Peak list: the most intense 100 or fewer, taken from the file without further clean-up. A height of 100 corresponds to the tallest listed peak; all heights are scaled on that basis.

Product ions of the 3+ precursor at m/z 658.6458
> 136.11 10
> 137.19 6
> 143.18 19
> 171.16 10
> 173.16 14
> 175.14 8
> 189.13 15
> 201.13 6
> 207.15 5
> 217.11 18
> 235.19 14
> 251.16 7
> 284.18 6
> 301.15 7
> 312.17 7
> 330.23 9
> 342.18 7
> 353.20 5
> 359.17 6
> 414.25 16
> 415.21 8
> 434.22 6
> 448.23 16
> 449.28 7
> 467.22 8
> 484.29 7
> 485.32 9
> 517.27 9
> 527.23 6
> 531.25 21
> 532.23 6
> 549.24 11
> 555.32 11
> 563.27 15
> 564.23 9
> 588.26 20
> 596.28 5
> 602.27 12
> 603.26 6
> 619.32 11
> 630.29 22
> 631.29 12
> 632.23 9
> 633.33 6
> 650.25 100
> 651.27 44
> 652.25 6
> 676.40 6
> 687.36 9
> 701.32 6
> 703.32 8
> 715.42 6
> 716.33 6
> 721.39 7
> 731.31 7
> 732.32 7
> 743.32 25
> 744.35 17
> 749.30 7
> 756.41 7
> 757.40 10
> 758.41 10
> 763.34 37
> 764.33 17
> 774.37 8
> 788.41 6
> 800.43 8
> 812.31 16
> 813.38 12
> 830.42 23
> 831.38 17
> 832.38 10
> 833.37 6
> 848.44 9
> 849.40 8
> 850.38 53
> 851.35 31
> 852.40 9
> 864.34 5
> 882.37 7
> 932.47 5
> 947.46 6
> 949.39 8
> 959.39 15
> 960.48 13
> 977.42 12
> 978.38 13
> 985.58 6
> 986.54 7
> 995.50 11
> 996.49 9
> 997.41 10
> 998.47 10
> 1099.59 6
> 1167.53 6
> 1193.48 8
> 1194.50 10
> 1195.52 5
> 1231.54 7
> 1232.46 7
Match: SEIYHLSFFSISDRGDT
Confidence: very strong, 99%
Chemical formula: C88H128N22O30 | Theoretical neutral mass: 1972.9167 Da | Intensity explained: 46% | Backbone bonds with an ion: 12 of 16 | Protein match: LSU ribosomal protein L25P (Tery_3283, Q10ZC9) | Residues: 86-102 | Protein's organism: Trichodesmium erythraeum | Order not fixed by the main ion series: S1-E2, Y4-H5, R14-G15, D16-T17
Fragment matches: 235.19 is y2+ | 448.23 is y4+ | 563.27 is y5+ | 650.25 is y6+ | 763.34 is y7+ | 850.38 is y8+ | 997.41 is y9+ | 1231.54 is y11+ | 549.24 is y14+++ | 217.11 is b2+ | 330.23 is b3+ | 630.29 is b5+ | 743.32 is b6+ | 830.42 is b7+ | 977.42 is b8+ | 312.17 is b3-H2O+ | 812.31 is b7-H2O+ | 189.13 is a2+ | 602.27 is a5+ | 715.42 is a6+ | 136.11 is Imm-Y | 631.29 is b5+ isotope | 651.27 is y6+ isotope | 764.33 is y7+ isotope | 851.35 is y8+ isotope

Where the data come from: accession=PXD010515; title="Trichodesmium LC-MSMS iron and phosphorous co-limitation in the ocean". Biological source: Trichodesmium erythraeum IMS101. The sample: strain: IMS101. Digested with trypsin. For these measurements the instrument was Orbitrap Fusion. The fragment scans are low resolution (about ±0.5 m/z).